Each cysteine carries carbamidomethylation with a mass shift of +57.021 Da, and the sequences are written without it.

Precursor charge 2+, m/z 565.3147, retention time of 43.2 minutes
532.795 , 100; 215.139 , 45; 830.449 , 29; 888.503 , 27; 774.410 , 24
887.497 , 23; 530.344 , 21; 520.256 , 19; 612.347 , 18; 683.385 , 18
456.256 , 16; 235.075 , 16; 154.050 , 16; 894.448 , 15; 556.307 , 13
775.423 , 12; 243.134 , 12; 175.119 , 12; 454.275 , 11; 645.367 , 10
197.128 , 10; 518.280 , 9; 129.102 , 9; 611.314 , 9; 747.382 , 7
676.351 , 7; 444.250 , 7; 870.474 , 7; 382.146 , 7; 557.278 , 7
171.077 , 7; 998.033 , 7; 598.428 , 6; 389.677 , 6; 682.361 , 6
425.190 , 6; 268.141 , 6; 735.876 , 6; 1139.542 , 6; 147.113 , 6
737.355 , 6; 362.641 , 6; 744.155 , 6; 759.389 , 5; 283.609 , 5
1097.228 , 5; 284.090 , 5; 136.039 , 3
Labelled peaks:
ion	m/z
y1-H2O	129.102
y1	147.113
a2	215.139
b2	243.134
y7++	444.250
y4	530.344
p-H2O++	556.307
y5	645.367
y6	774.410
y7-NH3	870.474
y7	887.497
Leading candidate: EILEDIRNK
Chance of being right: 99%
Molecular formula: C48H84N14O17 | Monoisotopic mass: 1128.6139 Da | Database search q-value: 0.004 | Precursor neutral mass: 1128.615 Da

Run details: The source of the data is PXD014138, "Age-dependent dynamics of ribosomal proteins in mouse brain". The sample analysed here came from Mus musculus. Sample conditions: strain: CD-1 IGS. Peptides were produced with trypsin as the protease. The instrument used was Orbitrap Fusion.